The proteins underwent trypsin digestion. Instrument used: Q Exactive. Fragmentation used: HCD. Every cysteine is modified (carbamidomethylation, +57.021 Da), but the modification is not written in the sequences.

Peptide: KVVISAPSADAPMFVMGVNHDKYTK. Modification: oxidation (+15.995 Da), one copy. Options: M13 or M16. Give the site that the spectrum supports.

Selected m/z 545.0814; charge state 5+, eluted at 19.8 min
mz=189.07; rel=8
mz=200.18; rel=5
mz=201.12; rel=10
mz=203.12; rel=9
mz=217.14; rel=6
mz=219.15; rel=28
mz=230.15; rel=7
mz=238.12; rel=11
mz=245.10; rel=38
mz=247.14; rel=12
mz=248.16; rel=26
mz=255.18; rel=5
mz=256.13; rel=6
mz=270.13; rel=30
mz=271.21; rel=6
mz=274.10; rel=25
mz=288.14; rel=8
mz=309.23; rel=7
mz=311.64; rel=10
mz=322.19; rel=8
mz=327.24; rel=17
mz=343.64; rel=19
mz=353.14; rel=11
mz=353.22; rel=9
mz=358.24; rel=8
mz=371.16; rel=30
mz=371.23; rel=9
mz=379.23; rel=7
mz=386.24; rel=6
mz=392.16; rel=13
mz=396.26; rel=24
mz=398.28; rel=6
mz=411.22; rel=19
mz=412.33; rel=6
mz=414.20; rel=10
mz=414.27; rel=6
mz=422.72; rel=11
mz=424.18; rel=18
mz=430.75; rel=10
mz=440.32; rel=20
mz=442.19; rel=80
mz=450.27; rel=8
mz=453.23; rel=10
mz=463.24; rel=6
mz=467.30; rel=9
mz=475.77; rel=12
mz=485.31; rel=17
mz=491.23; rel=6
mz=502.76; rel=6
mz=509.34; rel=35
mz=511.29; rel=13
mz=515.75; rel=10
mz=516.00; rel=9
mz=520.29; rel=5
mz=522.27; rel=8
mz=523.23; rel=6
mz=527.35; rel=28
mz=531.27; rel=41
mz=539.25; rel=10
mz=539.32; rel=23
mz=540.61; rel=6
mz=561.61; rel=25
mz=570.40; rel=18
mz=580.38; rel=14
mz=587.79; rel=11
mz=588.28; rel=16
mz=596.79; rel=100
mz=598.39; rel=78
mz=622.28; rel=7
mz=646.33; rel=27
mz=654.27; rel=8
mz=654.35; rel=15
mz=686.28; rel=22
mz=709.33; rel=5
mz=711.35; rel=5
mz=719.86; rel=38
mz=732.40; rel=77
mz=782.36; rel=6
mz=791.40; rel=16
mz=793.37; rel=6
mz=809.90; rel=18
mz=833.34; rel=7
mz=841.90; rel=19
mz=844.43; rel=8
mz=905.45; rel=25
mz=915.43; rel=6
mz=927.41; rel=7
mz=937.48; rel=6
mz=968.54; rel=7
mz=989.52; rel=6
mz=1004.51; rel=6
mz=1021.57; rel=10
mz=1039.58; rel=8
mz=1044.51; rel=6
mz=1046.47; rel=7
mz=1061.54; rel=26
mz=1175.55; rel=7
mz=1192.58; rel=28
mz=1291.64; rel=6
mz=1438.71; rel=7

The ions y10^2 at 596.79, y12^2 at 719.86 and y10 at 1192.58 fit M13 and not M16. The peptide is KVVISAPSADAPM[Oxidation]FVMGVNHDKYTK; the site is M13.

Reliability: firm, 99%
Labelled peaks: 248.16: y2, 411.22: y3, 539.32: y4, 654.35: y5, 791.40: y6, 905.45: y7, 453.23: y7^2, 1004.51: y8, 502.76: y8^2, 1061.54: y9, 531.27: y9^2, 1192.58: y10, 596.79: y10^2, 1291.64: y11, 646.33: y11^2, 1438.71: y12, 719.86: y12^2, 793.37: y13^2, 841.90: y14^2, 561.61: y14^3, 327.24: b3, 440.32: b4, 527.35: b5, 598.39: b6, 968.54: b10, 1039.58: b11, 520.29: b11^2, 230.15: y2-18, 1044.51: y9-17, 522.27: y9-18^2, 1175.55: y10-17, 587.79: y10-18^2, 588.28: y10-17^2, 711.35: y12-17^2, 809.90: y14-64^2, 309.23: b3-18, 509.34: b5-18, 255.18: b5-18^2, 580.38: b6-18, 475.77: b10-18^2, 1021.57: b11-18, 511.29: b11-18^2, 200.18: a2, 412.33: a4, 570.40: a6, 189.07: int MG, 201.12: int IS, 219.15: int FV-28, 238.12: int SAP-18, 245.10: int PM[Oxidation], 247.14: int FV, 256.13: int SAP, 274.10: int SAD, 288.14: int VMG, 371.16: int PSAD, 371.23: int VISA, 392.16: int PM[Oxidation]F, 442.19: int PSADA, 491.23: int PM[Oxidation]FV, 539.25: int PSADAP